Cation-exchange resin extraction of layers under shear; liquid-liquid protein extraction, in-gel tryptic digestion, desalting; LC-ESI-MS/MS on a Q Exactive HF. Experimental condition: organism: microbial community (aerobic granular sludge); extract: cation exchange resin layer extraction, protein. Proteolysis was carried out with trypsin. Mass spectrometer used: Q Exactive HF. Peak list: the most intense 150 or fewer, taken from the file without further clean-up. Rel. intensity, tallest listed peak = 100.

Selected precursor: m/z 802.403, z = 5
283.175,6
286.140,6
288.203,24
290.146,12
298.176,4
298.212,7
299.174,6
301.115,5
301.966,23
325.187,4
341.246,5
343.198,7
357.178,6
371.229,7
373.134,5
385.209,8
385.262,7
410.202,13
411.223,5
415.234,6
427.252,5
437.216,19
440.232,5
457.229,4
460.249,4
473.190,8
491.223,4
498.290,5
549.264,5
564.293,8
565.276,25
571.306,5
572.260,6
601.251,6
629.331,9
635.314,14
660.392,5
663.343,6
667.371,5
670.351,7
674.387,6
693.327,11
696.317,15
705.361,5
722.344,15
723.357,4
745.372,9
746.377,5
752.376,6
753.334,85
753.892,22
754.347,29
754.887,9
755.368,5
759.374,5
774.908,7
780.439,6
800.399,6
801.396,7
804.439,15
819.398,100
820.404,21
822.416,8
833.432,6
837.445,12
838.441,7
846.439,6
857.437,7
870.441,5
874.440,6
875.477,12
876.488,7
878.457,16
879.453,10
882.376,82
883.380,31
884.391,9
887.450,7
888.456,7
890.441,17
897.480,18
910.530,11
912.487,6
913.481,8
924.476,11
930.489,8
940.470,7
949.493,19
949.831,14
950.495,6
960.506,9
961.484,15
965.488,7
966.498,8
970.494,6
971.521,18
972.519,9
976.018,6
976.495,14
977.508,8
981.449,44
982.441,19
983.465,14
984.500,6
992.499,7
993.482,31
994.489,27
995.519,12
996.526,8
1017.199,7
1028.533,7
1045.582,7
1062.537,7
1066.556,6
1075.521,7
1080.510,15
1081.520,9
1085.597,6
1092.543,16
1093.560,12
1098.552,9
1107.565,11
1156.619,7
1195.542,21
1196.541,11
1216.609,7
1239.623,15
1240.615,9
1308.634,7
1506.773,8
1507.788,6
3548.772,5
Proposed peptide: LIAEAMDKVGKEGVITVEDGTGLEDELDVVEGMQFDR
Chance of being right: 60%
Runners-up: LIAEAMDKVGKEGVITVEDGTGLQDELDVVEGMQFDR picked at isotope +1 [25%]
The evidence is split between these peptides.
What each peak is (best match):
286.140,int EGV
290.146,y2
298.212,b3
343.198,int DKV
371.229,int GVIT
385.209,int IAEA
427.252,b4
437.216,y3
457.229,int ELDV
473.190,int DELD
491.223,y8++
498.290,b5
565.276,y4
629.331,b6
663.343,b13-NH3++
696.317,y5
753.334,y6
882.376,y7
883.380,y7 iso1
884.391,y7 iso2
971.521,b9
972.519,b9 iso1
981.449,y8
1028.533,b10
1080.510,y9
1081.520,y9 iso1
1098.552,b22-H2O++
1107.565,b22++
1156.619,b11
1195.542,y10
1196.541,y10 iso1
1308.634,y11